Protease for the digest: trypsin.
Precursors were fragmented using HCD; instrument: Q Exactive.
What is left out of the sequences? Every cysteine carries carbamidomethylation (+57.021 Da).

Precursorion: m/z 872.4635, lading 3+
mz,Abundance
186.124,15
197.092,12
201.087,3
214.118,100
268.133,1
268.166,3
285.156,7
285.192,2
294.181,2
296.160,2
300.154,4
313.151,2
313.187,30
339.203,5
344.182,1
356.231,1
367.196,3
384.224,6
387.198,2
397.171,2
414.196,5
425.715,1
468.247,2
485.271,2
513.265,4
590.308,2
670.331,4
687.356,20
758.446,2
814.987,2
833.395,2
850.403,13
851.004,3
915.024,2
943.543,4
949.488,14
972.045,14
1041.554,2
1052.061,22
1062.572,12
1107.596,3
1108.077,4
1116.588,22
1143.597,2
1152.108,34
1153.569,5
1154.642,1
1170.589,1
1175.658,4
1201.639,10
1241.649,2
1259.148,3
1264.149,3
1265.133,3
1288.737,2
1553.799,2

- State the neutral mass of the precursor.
  By the relation M = (m/z − 1.00728) × 3, M is 2614.369 Da.

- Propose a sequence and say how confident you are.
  {"VNVAECGGEALARLLIVYPWTQR": "very high"}

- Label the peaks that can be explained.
  * 186.124 = a2
* 197.092 = b2-NH3
* 201.087 = internal AE
* 214.118 = b2
* 285.156 = internal NVA
* 285.192 = a3
* 296.160 = b3-NH3
* 300.154 = internal VAE
* 313.187 = b3
* 344.182 = y5++
* 356.231 = a4
* 367.196 = b4-NH3
* 384.224 = b4
* 387.198 = y3-NH3
* 414.196 = internal NVAE
* 425.715 = y6++
* 485.271 = a5
* 513.265 = b5
* 590.308 = y4
* 670.331 = y5-NH3
* 687.356 = y5
* 758.446 = y12++
* 814.987 = y13++
* 833.395 = y6-NH3
* 915.024 = y15++
* 943.543 = y16++
* 949.488 = y7
* 972.045 = y17++
* 1052.061 = y18++
* 1062.572 = y8
* 1108.077 = y19-NH3++
* 1116.588 = y19++
* 1143.597 = y20-NH3++
* 1152.108 = y20++
* 1175.658 = y9
* 1201.639 = y21++
* 1288.737 = y10
* 1553.799 = b15